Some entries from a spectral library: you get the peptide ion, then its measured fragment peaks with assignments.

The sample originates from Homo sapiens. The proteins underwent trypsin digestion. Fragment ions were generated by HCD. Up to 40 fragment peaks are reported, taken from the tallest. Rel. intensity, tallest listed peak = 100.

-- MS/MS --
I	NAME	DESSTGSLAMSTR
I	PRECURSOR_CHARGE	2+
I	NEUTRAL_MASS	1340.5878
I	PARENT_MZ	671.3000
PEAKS
(1114.490, 9)
(1097.516, 47) [y11]
(1043.449, 36)
(1010.483, 33) [y10]
(923.455, 30) [y9]
(855.362, 11)
(837.295, 11)
(823.404, 25)
(822.413, 80) [y8]
(765.385, 28) [y7]
(678.357, 32) [y6]
(662.239, 9)
(565.276, 54) [y5]
(548.184, 11)
(494.244, 37) [y4]
(431.085, 9)
(363.199, 38) [y3]
(363.025, 24)
(361.027, 65)
(360.028, 12)
(359.029, 22)
(357.067, 21)
(355.068, 20)
(332.109, 12) [b3]
(314.098, 31) [b3-H2O]
(278.153, 25)
(245.077, 100) [b2]
(230.077, 39)
(217.082, 83) [a2]
(212.066, 12)
(199.071, 10)
(183.113, 11)
(181.061, 25)
(175.119, 41) [y1]
(147.113, 51)
(143.119, 10)
(136.076, 25)
(130.086, 19)
(129.103, 41)
(102.055, 24) [immonium E]
Match confidence: firm, 99%